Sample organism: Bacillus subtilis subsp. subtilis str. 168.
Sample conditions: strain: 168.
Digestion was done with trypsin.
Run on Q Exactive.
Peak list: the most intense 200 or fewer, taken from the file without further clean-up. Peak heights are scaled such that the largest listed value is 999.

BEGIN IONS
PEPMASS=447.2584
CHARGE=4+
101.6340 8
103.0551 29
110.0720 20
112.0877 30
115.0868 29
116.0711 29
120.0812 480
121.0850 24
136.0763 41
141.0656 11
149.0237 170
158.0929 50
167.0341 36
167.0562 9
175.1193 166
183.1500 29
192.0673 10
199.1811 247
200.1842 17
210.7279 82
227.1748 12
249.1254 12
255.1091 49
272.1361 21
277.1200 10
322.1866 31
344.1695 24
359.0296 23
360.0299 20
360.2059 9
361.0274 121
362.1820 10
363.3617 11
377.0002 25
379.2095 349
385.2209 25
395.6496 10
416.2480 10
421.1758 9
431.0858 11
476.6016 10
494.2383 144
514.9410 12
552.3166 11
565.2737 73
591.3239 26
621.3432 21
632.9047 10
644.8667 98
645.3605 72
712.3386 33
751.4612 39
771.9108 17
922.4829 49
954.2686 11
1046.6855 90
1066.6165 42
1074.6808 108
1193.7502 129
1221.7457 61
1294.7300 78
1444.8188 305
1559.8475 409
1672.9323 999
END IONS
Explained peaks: 175.1193 -> y1 | 322.1866 -> y2 | 379.2095 -> y3 | 494.2383 -> y4 | 565.2737 -> y5 | 712.3386 -> y6 | 922.4829 -> y8 | 644.8667 -> y11++ | 1444.8188 -> y12 | 1559.8475 -> y13 | 1672.9323 -> y14 | 227.1748 -> b2 | 1074.6808 -> b9 | 1221.7457 -> b10 | 158.0929 -> y1-NH3 | 362.1820 -> y3-NH3 | 771.9108 -> y13-NH3++ | 199.1811 -> a2 | 1046.6855 -> a9 | 1193.7502 -> a10 | 272.1361 -> int DR | 385.2209 -> int IDR | 112.0877 -> Imm-R-NH3 | 120.0812 -> Imm-F | 121.0850 -> Imm-F 13C | 200.1842 -> a2 13C
Peptide call: LIDRPIRPLFADGFR, 99%
Modified residues: none | Formula: C83H132N24O20 | Calculated mass: 1785.0050 Da | Intensity explained: 77% | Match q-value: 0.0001 | Measured neutral mass: 1785.004 Da